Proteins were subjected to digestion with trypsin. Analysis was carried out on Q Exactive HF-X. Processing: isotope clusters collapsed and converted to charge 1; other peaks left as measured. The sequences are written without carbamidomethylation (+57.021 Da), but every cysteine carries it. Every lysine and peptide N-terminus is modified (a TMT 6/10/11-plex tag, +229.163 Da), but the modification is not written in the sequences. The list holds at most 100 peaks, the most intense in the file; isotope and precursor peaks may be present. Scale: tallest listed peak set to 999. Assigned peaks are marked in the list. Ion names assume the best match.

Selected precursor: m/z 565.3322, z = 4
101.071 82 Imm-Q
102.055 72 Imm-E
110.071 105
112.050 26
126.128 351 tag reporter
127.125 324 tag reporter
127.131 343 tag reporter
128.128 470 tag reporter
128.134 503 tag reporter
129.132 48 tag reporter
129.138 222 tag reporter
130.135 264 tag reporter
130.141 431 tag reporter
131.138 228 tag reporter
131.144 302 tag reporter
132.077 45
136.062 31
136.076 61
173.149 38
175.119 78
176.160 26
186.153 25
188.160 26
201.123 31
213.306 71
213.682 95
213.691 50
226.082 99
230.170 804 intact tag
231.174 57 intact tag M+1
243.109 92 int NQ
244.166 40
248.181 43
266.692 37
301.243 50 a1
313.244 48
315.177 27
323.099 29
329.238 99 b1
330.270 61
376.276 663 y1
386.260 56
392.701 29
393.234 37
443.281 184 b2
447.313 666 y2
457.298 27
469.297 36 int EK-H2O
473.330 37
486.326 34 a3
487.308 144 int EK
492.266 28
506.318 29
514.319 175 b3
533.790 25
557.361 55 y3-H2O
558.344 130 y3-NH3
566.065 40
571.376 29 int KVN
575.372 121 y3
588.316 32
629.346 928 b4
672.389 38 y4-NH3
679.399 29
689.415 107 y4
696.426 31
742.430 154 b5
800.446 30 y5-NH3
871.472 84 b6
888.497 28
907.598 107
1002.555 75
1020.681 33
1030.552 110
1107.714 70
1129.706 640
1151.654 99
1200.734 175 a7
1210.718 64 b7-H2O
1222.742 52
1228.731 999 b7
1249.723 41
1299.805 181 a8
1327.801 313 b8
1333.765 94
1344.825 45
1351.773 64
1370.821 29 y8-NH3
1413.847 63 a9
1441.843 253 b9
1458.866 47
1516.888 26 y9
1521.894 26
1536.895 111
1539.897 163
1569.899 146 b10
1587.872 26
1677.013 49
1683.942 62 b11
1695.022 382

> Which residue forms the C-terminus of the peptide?
Lysine, K.

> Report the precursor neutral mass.
Result 2257.300 Da; calc: (m/z − 1.00728) × 4.

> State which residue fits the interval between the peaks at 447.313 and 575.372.
Taking the difference yields 128.059, in agreement with glutamine (Q), residue mass 128.059.

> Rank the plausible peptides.
VNADIEKVNQNQAK
Estimated probability: 99%

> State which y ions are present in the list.
y1, y2, y3, y4 and y9.

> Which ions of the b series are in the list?
b1, b2, b3, b4, b5, b6, b7, b8, b9, b10 and b11.

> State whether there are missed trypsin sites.
1 altogether: after K7.

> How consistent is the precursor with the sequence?
Calculated m/z: 565.3322; error: -0.1 ppm.